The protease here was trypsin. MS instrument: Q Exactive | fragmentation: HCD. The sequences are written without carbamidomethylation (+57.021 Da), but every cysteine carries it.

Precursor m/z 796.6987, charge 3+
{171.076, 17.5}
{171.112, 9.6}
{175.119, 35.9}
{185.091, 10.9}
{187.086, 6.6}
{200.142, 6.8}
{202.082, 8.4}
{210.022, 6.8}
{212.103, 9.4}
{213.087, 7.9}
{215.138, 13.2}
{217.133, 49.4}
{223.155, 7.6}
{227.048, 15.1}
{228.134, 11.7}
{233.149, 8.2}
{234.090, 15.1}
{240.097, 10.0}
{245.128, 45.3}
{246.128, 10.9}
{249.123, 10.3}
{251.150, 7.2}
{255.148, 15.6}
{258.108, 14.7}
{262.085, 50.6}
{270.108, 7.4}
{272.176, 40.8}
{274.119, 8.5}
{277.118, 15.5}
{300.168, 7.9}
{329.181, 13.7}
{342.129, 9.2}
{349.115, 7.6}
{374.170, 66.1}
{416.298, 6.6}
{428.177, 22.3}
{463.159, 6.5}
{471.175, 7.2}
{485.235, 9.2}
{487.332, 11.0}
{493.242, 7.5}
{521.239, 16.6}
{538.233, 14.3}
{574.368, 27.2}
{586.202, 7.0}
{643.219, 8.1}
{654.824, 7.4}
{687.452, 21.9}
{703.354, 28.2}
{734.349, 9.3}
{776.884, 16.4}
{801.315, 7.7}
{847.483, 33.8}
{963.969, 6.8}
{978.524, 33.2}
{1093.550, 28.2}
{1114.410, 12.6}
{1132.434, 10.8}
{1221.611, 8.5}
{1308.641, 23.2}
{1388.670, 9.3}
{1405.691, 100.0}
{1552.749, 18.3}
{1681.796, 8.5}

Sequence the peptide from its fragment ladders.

From precursor m/z 796.6987 and charge 3+, the neutral mass comes to 2387.074 Da.

y series (read from the C-terminus; start 19.018, water plus a proton):
y1 175.119: +156.101 = R
y3 416.298: +241.179 = a gap consistent with K + L/I
y4 487.332: +71.034 = A
y5 574.368: +87.036 = S
y6 687.452: +113.084 = L/I
y7 847.483: +160.031 = C(+57.02)
y8 978.524: +131.041 = M
y9 1093.550: +115.026 = D
y10 1221.611: +128.061 = Q
y11 1308.641: +87.030 = S
y12 1405.691: +97.050 = P
y13 1552.749: +147.058 = F
y14 1681.796: +129.047 = E
Going from the last y ion to the whole peptide (MH+): 706.29 = a gap (residues unknown)

Starting from a proton (1.007), the b series reads from the N-terminus:
b2 262.085: +261.078 = a gap consistent with C(+57.02) + T, or M(+15.99) + N
b3 349.115: +87.030 = S
b4 463.159: +114.044 = N

Between the cleavages of b 463.159 and y 1681.796, by the precursor mass: 244.13 = a gap consistent with F + P, or L/I + M

From these steps alone: <gap 261.078>SN<gap 244.13>EFPSQDMCLSA<gap 241.179>R. Any L could be I.

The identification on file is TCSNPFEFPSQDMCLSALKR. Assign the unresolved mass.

261.078: TC[Carbamidomethyl], 261.078 by calculation
244.13: PF, 244.121 by calculation
241.179: LK, 241.179 by calculation
Whole peptide: calculated 2387.071 Da, measured 2387.074.

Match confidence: confident
Assignments: y1+ +R 175.119; y3+ +LK 416.298; y4+ +A 487.332; y5+ +S 574.368; y6+ +L 687.452; y7+ +C 847.483; y8+ +M 978.524; y9+ +D 1093.550; y10+ +Q 1221.611; y11+ +S 1308.641; y11++ 654.824; y12+ +P 1405.691; y12++ 703.354; y13+ +F 1552.749; y13++ 776.884; y14+ +E 1681.796; b2+ +TC 262.085; b3+ +S 349.115; b4+ +N 463.159; y3-NH3++ 200.142; y12-NH3+ 1388.670; a2+ 234.090; internal-PS 185.091; internal-SN 202.082; internal-NP 212.103; internal-PF-CO 217.133; internal-PF 245.128; internal-FE-CO 249.123; internal-FE 277.118; internal-PFE 374.170; internal-PSQD 428.177; internal-PFEF 521.239